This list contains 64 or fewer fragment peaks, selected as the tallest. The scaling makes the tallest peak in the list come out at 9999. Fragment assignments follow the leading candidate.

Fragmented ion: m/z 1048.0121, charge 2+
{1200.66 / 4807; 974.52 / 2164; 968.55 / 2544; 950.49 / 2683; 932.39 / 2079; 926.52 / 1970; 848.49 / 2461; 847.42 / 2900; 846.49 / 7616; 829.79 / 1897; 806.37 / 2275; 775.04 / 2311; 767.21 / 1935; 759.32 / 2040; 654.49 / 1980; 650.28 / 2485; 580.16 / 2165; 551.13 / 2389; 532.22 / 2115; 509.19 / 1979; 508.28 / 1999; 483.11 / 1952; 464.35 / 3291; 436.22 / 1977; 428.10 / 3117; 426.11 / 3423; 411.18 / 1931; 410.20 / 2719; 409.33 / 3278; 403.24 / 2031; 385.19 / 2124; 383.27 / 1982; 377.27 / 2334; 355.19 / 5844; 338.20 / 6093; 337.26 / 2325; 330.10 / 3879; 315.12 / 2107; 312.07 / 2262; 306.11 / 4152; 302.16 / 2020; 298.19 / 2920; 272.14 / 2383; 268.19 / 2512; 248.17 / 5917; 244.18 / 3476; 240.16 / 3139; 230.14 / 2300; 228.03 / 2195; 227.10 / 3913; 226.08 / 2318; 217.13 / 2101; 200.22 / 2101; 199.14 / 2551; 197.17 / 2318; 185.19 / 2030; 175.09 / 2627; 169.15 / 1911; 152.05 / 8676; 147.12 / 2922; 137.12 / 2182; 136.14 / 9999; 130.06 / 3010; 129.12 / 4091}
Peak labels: 147.12 y1 +K, 248.17 y2 +T, 377.27 y3 +E, 464.35 y4 +S, 650.28 y6 +AD, 846.49 y8 +PV, 1200.66 y11 +PEK, 338.20 b3 +(-17.03)-QLI, 409.33 b4 +A, 129.12 y1-H2O, 197.17 a2, 974.52 y9 or b9-H2O, 847.42 y8 13C
Proposed peptides:
#1 (-17.03)-QLIAQDNEPEKPVADSETK [0.99]
PTMs: cyclisation to pyroglutamate on the N-terminus | Molecular formula: C89H143N23O35 | Theoretical neutral mass: 2094.0117 Da | Bond coverage: 9 of 18 | Taxon: Mus musculus | Neutral mass: 2094.010 Da

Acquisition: The biological material was derived from Mus musculus. Acquired on Orbitrap Fusion Lumos. Fragment masses are of low resolution, good to about 0.5 m/z.